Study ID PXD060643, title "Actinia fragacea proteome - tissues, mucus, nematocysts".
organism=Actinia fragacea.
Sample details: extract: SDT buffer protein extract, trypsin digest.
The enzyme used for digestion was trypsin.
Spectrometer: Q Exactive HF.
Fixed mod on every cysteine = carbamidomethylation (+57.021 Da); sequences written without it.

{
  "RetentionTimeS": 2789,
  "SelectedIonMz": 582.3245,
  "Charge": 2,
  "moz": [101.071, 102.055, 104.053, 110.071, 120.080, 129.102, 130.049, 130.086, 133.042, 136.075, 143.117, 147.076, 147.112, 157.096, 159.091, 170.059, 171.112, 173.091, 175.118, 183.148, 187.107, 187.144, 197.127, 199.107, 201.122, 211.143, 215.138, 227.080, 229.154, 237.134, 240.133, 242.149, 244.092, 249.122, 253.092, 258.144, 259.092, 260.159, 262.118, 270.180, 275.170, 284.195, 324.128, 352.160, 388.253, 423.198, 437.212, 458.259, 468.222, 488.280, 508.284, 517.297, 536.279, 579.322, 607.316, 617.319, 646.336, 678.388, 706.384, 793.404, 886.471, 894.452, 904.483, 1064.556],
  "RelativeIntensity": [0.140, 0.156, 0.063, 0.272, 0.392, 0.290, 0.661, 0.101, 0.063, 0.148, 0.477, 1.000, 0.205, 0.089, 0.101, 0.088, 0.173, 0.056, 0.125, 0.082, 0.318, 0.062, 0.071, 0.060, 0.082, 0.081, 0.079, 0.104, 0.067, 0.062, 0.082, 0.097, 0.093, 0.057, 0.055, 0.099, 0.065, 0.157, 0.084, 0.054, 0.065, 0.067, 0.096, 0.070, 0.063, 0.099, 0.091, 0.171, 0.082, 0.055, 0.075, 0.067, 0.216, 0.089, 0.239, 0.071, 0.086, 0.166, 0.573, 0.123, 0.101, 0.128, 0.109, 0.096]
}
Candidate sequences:
1. VGLTFEELQK (confidence 90%)
Elemental formula: C53H86N12O17; Calculated mass: 1162.6234 Da; Error: +9.5 ppm; Share of listed intensity explained: 23%; Cleavages seen: 9 of 9; Stretches of unproven order: none
Peak annotations: 120.080 = Imm-F; 129.102 = a(2); 147.112 = y(1); 102.055 = Imm-E; 101.071 = Imm-Q; 894.452 = y(7); 793.404 = y(6); 130.086 = y(1)-NH3; 258.144 = y(2)-NH3; 1064.556 = y(9); 157.096 = b(2); 646.336 = y(5); 517.297 = y(4); 275.170 = y(2); 388.253 = y(3); 270.180 = b(3)